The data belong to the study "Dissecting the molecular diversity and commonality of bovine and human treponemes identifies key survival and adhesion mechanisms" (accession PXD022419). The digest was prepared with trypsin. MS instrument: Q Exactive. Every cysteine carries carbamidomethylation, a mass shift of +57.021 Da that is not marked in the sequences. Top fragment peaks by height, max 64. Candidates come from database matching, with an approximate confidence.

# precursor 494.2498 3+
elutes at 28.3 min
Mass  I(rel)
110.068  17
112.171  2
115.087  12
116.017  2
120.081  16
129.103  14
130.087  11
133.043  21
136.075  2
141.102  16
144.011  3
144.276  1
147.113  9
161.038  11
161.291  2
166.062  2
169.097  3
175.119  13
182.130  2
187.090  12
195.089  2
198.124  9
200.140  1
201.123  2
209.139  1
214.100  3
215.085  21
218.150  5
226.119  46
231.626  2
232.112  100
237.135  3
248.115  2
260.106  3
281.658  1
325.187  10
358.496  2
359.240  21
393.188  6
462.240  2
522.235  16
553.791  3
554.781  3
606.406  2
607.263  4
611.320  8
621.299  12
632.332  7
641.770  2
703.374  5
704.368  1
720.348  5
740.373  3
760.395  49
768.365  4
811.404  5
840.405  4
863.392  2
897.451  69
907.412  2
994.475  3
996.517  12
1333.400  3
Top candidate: CVPQVHGASADAIR
Match confidence: 99%
Alternative assignments: none
Modified residues: only the fixed ones; Calculated mass: 1479.7252 Da; Error: +1.6 ppm; Intensity explained: 60%; Measured neutral mass: 1479.728 Da
Marked peaks:
175.119	y1
359.240	y3
632.332	y6
703.374	y7
760.395	y8
897.451	y9
996.517	y10
611.320	y12++
260.106	b2
553.791	y11-H2O++
133.043	a1
232.112	a2
195.089	int HG
198.124	int PQ-CO
209.139	int VH-CO
226.119	int PQ
237.135	int VH
325.187	int VPQ